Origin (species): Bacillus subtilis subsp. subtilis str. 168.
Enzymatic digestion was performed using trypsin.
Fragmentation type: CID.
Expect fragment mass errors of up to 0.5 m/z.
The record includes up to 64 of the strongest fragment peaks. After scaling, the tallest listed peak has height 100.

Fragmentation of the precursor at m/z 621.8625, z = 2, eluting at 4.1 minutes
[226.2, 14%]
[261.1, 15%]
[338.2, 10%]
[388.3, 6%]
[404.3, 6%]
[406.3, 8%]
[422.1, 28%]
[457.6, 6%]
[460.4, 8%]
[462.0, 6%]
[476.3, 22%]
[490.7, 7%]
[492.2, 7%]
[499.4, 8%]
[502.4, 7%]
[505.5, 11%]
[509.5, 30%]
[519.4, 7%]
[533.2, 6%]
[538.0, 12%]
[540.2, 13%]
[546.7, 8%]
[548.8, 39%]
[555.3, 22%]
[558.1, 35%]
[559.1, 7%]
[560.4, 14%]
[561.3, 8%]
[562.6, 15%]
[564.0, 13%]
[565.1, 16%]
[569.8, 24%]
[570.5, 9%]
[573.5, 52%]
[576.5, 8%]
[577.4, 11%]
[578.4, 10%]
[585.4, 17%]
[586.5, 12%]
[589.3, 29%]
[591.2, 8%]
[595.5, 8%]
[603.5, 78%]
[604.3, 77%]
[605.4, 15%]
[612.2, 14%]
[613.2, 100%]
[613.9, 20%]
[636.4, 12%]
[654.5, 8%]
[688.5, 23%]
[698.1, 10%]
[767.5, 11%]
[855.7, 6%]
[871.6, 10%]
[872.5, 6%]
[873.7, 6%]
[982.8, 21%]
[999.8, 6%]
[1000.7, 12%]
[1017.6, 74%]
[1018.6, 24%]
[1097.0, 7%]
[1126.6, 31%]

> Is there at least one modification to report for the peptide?
No modification to report.

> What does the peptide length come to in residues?
It has 12 residues.

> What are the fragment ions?
y2 261.1
y4 476.3
y5 589.3
y6 688.5
y8 873.7
y10 1017.6
y10 2+ 509.5
y11 2+ 573.5
b2 226.2
b6 555.3
b7 654.5
b8 767.5
b11 2+ 548.8
b7-H2O 636.4
precursor-H2O 2+ 613.2
y10 M+1 1018.6

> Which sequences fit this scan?
PKGSGKVLSQNK
Certainty: 0.99
Could also be: nothing close

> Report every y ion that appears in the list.
y2, y4, y5, y6, y8, y10 and y11.